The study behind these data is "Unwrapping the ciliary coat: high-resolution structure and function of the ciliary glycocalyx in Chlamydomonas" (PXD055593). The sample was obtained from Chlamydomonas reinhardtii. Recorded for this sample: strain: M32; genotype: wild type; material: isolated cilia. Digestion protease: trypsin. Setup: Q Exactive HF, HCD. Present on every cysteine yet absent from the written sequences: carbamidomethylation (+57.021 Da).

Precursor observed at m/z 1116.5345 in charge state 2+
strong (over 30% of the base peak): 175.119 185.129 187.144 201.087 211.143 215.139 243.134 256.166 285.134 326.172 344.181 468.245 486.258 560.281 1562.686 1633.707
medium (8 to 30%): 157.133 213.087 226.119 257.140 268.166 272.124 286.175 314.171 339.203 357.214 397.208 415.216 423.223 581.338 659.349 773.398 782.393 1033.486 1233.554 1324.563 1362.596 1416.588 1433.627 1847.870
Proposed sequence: AALETLAEAEAEMENVHFEK
Estimated confidence: confident
Calculated mass: 2231.0416 Da
Share of listed intensity explained: 82%
Backbone bonds with an ion: 13 of 19
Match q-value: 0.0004
Order taken from the database: A1-L3, A11-E12, M13-E14, F18-K20
Fragment annotation: 423.22 = y3; 560.28 = y4; 659.35 = y5; 773.40 = y6; 1033.49 = y8; 1233.55 = y10; 1362.60 = y11; 1433.63 = y12; 1562.69 = y13; 1633.71 = y14; 1847.87 = y16; 256.17 = b3; 486.26 = b5; 1416.59 = y12-NH3; 468.25 = b5-H2O; 581.34 = b6-H2O; 157.13 = internal-AL-CO; 185.13 = internal-AL; 187.14 = internal-TL-CO; 201.09 = internal-AE; 215.14 = internal-TL; 243.13 = internal-LE; 257.14 = internal-HF-CO; 268.17 = internal-TLA-H2O; 272.12 = internal-AEA; 285.13 = internal-HF; 286.18 = internal-TLA; 314.17 = internal-ALE; 326.17 = internal-LET-H2O; 344.18 = internal-LET; 415.22 = internal-ALET